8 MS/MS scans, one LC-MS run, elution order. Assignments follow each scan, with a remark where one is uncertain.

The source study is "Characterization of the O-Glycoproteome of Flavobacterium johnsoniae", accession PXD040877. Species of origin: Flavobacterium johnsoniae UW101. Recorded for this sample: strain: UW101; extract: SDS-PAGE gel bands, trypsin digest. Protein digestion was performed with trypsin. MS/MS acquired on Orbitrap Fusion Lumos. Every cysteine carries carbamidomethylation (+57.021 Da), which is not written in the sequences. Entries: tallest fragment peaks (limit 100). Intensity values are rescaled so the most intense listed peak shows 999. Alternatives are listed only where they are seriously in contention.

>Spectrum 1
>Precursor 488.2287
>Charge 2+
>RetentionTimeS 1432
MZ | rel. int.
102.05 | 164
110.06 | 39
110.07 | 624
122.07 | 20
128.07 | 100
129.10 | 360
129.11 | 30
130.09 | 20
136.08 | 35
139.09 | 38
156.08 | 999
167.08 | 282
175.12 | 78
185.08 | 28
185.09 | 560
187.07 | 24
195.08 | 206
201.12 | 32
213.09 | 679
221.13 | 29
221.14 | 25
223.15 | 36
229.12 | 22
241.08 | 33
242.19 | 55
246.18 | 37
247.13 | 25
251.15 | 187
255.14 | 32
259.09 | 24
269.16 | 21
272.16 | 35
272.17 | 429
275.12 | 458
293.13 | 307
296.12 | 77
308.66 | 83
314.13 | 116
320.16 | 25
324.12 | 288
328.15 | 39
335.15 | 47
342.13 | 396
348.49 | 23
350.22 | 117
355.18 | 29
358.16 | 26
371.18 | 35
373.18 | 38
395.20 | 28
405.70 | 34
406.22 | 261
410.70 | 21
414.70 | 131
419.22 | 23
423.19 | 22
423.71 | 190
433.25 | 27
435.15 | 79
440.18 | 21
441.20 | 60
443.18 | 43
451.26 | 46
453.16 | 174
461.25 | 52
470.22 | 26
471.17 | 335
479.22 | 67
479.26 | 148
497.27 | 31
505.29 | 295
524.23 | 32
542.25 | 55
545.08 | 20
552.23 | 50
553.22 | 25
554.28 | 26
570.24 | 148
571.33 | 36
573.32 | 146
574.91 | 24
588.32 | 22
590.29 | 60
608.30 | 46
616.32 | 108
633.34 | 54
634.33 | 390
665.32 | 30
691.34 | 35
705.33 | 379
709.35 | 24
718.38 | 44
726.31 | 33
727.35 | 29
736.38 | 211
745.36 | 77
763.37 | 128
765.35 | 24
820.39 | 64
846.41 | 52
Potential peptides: no peptide assigned
Observed mass: 974.443 Da

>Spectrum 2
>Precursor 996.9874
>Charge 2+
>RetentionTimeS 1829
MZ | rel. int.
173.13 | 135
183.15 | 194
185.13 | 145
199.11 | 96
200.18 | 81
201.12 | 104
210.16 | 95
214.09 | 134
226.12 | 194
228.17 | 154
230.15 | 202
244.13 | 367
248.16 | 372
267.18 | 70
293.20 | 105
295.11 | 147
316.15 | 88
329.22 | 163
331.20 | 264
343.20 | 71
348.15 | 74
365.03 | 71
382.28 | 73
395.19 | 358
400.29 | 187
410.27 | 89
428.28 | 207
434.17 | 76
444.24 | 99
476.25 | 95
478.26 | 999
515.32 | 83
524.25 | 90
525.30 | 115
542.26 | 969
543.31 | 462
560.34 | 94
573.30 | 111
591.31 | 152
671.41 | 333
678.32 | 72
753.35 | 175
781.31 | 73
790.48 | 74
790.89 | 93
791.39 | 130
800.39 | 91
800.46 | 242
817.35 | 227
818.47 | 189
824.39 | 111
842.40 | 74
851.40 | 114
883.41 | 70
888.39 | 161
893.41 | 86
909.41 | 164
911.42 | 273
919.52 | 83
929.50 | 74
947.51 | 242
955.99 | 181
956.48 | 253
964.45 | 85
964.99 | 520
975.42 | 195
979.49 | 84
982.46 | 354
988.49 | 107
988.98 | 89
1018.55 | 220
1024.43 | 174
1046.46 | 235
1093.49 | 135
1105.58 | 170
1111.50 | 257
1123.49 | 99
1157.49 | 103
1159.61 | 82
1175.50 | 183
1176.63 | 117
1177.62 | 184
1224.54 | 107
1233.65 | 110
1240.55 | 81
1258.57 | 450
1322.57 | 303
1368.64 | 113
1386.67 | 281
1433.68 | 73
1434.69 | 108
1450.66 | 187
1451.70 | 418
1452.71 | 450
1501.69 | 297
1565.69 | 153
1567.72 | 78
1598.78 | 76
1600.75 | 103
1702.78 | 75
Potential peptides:
1) KVTVDKFEASAGW(diox)FM(ox)TK [probable]
PTMs: dioxidation on W13 and oxidation on M15
Calculated monoisotopic mass: 1991.9663 Da
Cleavages seen: 14 of 16
Protein match: Porin (Fjoh_1779, A5FJ03)
Protein positions: 420-436
Observed mass: 1991.960 Da
Fragment matches:
478.26 y4-CH4SO
542.26 y4
964.99 prec-CH4SO 2+
543.31 b5
1258.57 y11-CH4SO
1452.71 b13 13C
1451.70 b13
248.16 y2
244.13 DK internal
395.19 y3
982.46 y9-CH4SO
671.41 b6
1322.57 y11
1501.69 y13-CH4SO
1386.67 y12-CH4SO
911.42 y8-CH4SO
331.20 y3-CH4SO
1111.50 y10-CH4SO
800.46 b7-H2O
947.51 b8
1046.46 y9
817.35 y6
1018.55 b9
428.28 b4
230.15 y2-H2O
975.42 y8
818.47 b7
1450.66 y12
400.29 a4
1175.50 y10
753.35 y6-CH4SO
1105.58 b10
329.22 b3
888.39 y7
228.17 b2
1565.69 y13
295.11 FM(ox) internal
173.13 VT-CO internal
791.39 b14-H2O 2+ 13C
1176.63 b11
525.30 b5-H2O
851.40 y15-CH4SO 2+
824.39 y7-CH4SO
1233.65 b12
1434.69 b13-NH3
201.12 VT internal
1600.75 y14-CH4SO
1157.49 y10-H2O
444.24 TVDK internal
210.16 b2-H2O
476.25 KFEA internal
790.89 b14-H2O 2+
524.25 y4-H2O
410.27 b4-H2O
316.15 TVD internal
515.32 a5
919.52 a8
200.18 a2
434.17 SAGW(diox) internal
1598.78 b14
348.15 FEA internal
929.50 b8-H2O
790.48 a7
343.20 VDK internal
883.41 y15 2+

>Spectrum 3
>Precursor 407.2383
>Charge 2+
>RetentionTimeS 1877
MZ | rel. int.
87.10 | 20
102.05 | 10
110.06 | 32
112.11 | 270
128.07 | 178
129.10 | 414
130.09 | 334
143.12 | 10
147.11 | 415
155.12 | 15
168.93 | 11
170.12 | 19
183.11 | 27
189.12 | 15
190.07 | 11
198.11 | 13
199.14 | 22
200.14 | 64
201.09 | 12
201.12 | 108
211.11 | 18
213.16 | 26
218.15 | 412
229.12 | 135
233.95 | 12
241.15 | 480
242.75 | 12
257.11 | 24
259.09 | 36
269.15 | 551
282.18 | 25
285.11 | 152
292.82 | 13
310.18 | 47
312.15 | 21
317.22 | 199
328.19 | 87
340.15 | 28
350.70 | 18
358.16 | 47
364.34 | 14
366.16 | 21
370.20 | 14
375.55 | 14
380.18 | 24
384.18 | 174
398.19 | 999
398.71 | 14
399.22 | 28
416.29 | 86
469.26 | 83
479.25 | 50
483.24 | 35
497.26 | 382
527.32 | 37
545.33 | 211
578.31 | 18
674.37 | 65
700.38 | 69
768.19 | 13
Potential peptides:
1) (+26)-IEEVVAK [probable]
PTMs: an acetaldehyde adduct on the N-terminus
Calculated monoisotopic mass: 812.4644 Da
Cleavages seen: 6 of 6
Observed mass: 812.462 Da
Fragment matches:
398.19 b3
269.15 b2
241.15 a2
147.11 y1
129.10 y1-H2O
218.15 y2
497.26 b4
130.09 y1-NH3
112.11 a1
545.33 y5
317.22 y3
229.12 EV internal
201.12 y2-NH3
328.19 EVV internal
416.29 y4
469.26 a4
674.37 y6
200.14 y2-H2O
479.25 b4-H2O
358.16 EEV internal
310.18 EVV-H2O internal
527.32 y5-H2O
259.09 EE internal
340.15 EEV-H2O internal
399.22 EVVA internal
380.18 b3-H2O
199.14 VV internal
578.31 b5-H2O
211.11 EV-H2O internal
370.20 a3
102.05 immonium E

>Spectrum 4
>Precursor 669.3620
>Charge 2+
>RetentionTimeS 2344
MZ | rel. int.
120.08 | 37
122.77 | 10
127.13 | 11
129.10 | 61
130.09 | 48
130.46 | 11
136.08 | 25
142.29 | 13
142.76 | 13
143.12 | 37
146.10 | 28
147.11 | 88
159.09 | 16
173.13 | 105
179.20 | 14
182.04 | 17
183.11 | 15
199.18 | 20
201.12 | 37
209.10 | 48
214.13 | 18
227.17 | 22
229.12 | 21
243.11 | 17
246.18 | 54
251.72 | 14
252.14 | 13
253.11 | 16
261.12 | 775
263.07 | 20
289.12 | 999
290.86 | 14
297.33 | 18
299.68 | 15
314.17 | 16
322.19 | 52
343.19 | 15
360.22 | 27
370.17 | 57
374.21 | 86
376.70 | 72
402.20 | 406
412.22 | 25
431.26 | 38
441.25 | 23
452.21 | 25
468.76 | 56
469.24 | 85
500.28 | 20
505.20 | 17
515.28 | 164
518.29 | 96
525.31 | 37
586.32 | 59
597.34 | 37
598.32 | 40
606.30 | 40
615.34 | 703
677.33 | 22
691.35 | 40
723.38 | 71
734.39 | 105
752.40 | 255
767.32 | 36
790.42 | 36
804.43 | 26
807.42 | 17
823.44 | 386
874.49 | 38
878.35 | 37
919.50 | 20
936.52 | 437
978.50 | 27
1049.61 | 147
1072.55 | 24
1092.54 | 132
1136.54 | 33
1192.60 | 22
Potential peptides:
1) (+26)-DFIIAHPSANVK [probable]
PTMs: an acetaldehyde adduct on the N-terminus
Calculated monoisotopic mass: 1336.7139 Da
Cleavages seen: 10 of 11
Protein match: L-glutamate gamma-semialdehyde dehydrogenase (Fjoh_1753, A5FJ30)
Protein positions: 298-309
Observed mass: 1336.709 Da
Fragment matches:
289.12 b2
261.12 a2
615.34 y6
936.52 y9
402.20 b3
823.44 y8
752.40 y7
515.28 b4
1049.61 y10
1092.54 b10
734.39 y7-H2O
518.29 y5
147.11 y1
374.21 a3
469.24 PSANV internal
376.70 y7 2+
723.38 b6
129.10 y1-H2O
586.32 b5
370.17 PSAN internal
468.76 y9 2+
246.18 y2
322.19 IAH internal
130.09 y1-NH3
209.10 AH internal
598.32 y6-NH3
431.26 y4
120.08 immonium F
597.34 y6-H2O
525.31 y10 2+
360.22 y3
978.50 b9
412.22 y8 2+
227.17 II internal
500.28 y5-H2O
919.50 y9-NH3
199.18 II-CO internal
343.19 y3-NH3

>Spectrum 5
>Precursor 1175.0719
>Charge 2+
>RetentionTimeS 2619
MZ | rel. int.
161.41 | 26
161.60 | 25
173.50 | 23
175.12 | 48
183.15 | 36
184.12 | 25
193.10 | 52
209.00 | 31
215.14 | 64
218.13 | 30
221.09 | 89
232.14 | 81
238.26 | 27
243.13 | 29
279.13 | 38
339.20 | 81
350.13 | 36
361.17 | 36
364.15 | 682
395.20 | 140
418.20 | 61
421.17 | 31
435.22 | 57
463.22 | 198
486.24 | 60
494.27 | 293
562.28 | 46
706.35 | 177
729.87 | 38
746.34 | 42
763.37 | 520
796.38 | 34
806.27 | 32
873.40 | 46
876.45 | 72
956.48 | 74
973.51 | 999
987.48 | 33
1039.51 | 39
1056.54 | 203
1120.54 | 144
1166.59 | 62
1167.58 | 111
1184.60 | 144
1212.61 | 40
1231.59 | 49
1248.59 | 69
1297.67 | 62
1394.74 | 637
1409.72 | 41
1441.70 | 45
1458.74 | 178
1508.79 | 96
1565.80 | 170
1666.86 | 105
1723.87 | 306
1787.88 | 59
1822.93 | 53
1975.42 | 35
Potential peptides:
1) GYE(me)VVGTGNPIQM(ox)PIGPDVYGR [probable]
PTMs: methylation on E3 and oxidation on M13
Calculated monoisotopic mass: 2348.1471 Da
Cleavages seen: 15 of 21
Protein match: ATP synthase subunit beta (atpD, A5FLS1)
Protein positions: 71-92
Observed mass: 2348.129 Da
Fragment matches:
973.51 y9
364.15 b3
1394.74 y13-CH4SO
763.37 y7
1723.87 y17-CH4SO
494.27 y4
1056.54 y10-CH4SO
463.22 b4
1458.74 y13
706.35 y6
1565.80 y15-CH4SO
1184.60 y11-CH4SO
1120.54 y10
395.20 y3
1666.86 y16-CH4SO
1508.79 y14-CH4SO
221.09 b2
339.20 PIQ internal
232.14 y2
956.48 y9-NH3
876.45 y8
1248.59 y11
215.14 E(me)V-CO internal
486.24 PIQM(ox) internal
1787.88 y17
435.22 a4
193.10 a2
175.12 y1
562.28 b5
873.40 b9-H2O
1441.70 y13-NH3
746.34 y7-NH3
729.87 y13 2+
243.13 E(me)V internal

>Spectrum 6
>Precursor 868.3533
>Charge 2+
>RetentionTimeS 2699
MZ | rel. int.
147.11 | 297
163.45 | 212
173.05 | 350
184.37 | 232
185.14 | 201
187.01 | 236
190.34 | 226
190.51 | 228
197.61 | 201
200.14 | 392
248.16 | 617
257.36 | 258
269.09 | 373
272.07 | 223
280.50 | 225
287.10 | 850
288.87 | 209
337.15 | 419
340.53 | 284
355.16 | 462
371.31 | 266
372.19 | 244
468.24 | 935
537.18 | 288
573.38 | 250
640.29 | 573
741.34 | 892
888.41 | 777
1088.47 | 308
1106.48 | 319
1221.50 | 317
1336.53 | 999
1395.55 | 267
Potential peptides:
1) GDNIDDW(diox)FTGDGYTK [probable]
PTMs: dioxidation on W7
Calculated monoisotopic mass: 1734.7009 Da
Cleavages seen: 11 of 14
Protein match: GldM (gldM, A5FIT0)
Protein positions: 121-135
Observed mass: 1734.692 Da
Fragment matches:
1336.53 y11
468.24 y4
741.34 y7
287.10 b3
888.41 y8
248.16 y2
640.29 y6
269.09 b3-H2O
173.05 b2
1106.48 y9
1221.50 y10
1088.47 y9-H2O
147.11 y1

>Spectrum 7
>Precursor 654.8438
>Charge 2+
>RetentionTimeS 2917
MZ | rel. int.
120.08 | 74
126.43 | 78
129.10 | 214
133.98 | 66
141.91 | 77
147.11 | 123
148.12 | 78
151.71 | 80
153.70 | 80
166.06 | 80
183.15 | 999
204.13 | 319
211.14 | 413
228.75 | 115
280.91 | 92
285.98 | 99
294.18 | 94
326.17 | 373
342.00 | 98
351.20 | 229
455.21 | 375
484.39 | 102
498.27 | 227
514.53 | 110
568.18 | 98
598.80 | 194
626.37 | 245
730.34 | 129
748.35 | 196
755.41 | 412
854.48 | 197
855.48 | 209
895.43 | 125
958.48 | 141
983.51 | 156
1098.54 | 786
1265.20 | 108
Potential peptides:
1) (+26)-IADEVEKFFGK [probable]
PTMs: an acetaldehyde adduct on the N-terminus
Calculated monoisotopic mass: 1307.6762 Da
Cleavages seen: 9 of 10
Protein match: Chaperone protein DnaK (dnaK, A5FGL1)
Protein positions: 343-353
Observed mass: 1307.673 Da
Fragment matches:
183.15 a2
1098.54 y9
211.14 b2
755.41 y6
455.21 b4
326.17 b3
204.13 y2
626.37 y5
351.20 y3
498.27 y4
129.10 y1-H2O
855.48 y7 13C
854.48 y7
983.51 y8
958.48 b8
147.11 y1
120.08 immonium F

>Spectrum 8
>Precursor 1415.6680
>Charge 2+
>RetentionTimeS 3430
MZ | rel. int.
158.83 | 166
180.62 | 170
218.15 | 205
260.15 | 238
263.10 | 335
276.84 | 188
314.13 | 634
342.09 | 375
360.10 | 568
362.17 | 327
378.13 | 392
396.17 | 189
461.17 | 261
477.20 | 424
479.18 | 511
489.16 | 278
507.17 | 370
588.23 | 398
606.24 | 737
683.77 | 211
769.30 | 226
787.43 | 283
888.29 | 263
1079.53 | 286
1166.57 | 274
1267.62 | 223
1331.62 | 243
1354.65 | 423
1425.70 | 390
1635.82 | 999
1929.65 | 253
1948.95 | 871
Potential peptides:
1) EDDFVYLPTDPLASTSYENILGGN(deam)AK [uncertain]
2) EDDFVYLPTDPLASTSYEN(deam)ILGGNAK [outside chance]
The site of the modification is ambiguous.
Protein match: SusC-like TonB-dependent receptor (Fjoh_0736, A5FLZ8)
Protein positions: 608-633
Observed mass: 2829.321 Da
Fragment matches (top candidate):
1635.82 y16
1948.95 y19
606.24 b5
314.13 PTD internal
360.10 b3
479.18 a4
477.20 DDFV internal
1354.65 y13
588.23 b5-H2O
378.13 DDF internal
342.09 b3-H2O
507.17 b4
263.10 DF internal
362.17 DFV internal
1079.53 y10
787.43 y8
489.16 b4-H2O
1166.57 y11
769.30 b6
1267.62 y12
218.15 y2